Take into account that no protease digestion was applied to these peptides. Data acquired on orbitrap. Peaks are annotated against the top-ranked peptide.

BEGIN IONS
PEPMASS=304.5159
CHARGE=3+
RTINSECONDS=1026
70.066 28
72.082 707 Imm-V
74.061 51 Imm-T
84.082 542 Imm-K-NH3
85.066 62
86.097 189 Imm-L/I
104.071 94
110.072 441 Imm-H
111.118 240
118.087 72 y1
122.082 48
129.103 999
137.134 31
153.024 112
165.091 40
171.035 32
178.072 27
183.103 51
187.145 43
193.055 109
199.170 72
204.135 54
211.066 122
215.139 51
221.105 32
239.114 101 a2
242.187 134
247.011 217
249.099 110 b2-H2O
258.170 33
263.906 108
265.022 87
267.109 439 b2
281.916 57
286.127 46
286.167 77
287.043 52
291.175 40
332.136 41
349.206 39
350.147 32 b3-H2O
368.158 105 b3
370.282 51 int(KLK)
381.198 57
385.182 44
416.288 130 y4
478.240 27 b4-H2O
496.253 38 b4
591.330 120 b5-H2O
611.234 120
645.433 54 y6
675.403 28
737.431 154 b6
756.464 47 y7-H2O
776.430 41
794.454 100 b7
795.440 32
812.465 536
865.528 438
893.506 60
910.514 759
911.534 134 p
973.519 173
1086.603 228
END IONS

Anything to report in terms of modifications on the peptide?
No.

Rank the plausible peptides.
HETKLKGV
Match confidence: confident, 99%
Other possibilities: none found